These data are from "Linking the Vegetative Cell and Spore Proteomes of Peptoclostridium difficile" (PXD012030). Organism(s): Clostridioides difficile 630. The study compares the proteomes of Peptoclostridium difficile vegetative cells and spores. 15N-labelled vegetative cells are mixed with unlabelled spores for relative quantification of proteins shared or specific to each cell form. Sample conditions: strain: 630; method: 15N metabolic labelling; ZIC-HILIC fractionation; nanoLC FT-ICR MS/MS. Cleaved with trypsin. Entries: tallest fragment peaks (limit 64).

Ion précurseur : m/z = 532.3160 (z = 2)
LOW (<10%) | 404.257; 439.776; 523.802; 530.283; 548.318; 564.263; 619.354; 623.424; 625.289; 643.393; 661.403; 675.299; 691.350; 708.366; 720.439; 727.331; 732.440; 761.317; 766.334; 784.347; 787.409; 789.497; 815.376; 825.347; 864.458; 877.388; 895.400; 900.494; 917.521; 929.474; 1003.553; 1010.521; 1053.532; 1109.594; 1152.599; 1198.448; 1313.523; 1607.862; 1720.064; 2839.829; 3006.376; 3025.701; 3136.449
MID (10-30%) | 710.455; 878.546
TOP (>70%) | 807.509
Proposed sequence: ANAPSLHIIK (firm)
Modified residues: none | Molecular formula: C48H82N14O13 | Monoisotopic mass: 1062.6186 Da | Precursor error: -1.1 ppm | Matched intensity: 69% | Cleavages seen: 6 of 9 | Protein's organism: Clostridioides difficile | Measured neutral mass: 1062.617 Da | Residues the ladder does not order: A1-N2, L6-H7
Annotation: y5 = 623.424; y6 = 710.455; y7 = 807.509; y7^2+ = 404.257; y8 = 878.546; y8^2+ = 439.776; b7 = 691.350; b9 = 917.521; y7-18 = 789.497; b8-17 = 787.409; b9-17 = 900.494; prec-17^2+ = 523.802; int. PSLHI = 548.318; int. PSLHII = 661.403